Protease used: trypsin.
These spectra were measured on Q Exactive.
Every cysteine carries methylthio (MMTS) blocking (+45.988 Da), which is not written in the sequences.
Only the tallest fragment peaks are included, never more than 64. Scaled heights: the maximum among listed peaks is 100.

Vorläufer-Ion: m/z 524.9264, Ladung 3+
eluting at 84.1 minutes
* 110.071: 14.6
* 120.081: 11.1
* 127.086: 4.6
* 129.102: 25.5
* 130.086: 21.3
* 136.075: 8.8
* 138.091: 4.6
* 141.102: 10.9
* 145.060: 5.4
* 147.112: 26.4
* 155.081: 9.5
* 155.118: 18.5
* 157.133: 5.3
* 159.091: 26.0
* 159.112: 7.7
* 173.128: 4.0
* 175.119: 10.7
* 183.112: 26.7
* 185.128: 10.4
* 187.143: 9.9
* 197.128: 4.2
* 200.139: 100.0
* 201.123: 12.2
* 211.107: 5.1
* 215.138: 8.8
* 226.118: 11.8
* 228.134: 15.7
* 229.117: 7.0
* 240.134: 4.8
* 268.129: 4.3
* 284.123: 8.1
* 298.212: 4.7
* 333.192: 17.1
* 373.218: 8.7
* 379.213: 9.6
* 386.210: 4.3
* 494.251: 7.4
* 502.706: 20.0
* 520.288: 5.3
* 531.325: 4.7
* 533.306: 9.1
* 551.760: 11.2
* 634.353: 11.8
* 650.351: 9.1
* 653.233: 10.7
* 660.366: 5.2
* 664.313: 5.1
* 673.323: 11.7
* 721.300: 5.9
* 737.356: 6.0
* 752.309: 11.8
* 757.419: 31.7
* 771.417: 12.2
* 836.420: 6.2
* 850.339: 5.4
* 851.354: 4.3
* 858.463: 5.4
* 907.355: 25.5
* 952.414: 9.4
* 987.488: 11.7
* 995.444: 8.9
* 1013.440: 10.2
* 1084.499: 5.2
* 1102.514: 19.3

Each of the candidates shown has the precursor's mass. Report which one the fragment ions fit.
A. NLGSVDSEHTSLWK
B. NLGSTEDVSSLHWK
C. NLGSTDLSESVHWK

The answer is A, NLGSVDSEHTSLWK.

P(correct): 99%
Peak labels: a2+ 200.139, int SL-H2O 183.112, y1+ 147.112, W immonium 159.091, y1-H2O+ 129.102, y1-NH3+ 130.086, y9+ 1102.514, y2+ 333.192, b2+ 228.134, H immonium 110.071, int SL 201.123, y6+ 771.417, y5+ 634.353, y8+ 987.488, y9++ 551.760, y4+ 533.306, y8++ 494.251, int GS 145.060, y9-H2O+ 1084.499, b2-NH3+ 211.107, y12-H2O++ 664.313, b3-NH3+ 268.129, y6++ 386.210, int SL-CO 173.128